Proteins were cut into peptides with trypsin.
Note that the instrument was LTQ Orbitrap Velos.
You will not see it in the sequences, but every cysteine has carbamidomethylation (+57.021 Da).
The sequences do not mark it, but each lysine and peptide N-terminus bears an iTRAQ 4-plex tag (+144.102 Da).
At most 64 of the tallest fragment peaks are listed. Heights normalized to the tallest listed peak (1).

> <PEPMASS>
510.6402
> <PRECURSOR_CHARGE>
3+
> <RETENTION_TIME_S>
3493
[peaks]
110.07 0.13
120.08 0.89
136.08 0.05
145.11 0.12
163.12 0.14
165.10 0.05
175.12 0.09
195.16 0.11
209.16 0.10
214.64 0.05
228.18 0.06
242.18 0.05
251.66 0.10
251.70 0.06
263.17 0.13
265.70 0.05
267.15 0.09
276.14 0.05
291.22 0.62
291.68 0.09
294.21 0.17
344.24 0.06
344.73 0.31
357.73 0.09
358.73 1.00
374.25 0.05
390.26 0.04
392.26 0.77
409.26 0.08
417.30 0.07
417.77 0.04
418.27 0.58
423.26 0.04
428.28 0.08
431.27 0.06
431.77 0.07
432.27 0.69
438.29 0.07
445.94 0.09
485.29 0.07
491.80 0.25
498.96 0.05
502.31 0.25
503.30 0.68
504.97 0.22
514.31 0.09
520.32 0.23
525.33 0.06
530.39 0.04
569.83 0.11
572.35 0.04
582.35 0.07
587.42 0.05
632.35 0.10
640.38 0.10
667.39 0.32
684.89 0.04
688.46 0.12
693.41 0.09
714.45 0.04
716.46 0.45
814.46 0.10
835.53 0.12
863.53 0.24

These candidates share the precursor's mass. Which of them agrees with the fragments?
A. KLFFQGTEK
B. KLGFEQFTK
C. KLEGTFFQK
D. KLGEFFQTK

(D)
Matches among the b and y ions: 5 for A, 12 for B, 9 for C and 15 for D.

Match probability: 99%
What each peak is: 120.08 F immonium; 145.11 tag ion; 209.16 b1^2; 251.66 y3-18^2; 265.70 b2^2; 276.14 int. FQ; 291.22 y1; 294.21 b3^2; 358.73 b4^2; 374.25 y2-18; 392.26 y2; 423.26 b5-18^2; 432.27 b5^2; 502.31 y3-18; 503.30 y3-17; 504.97 prec-17^3; 520.32 y3; 530.39 b2; 569.83 b7^2; 587.42 b3; 667.39 y4; 688.46 a4; 716.46 b4; 814.46 y5; 835.53 a5; 863.53 b5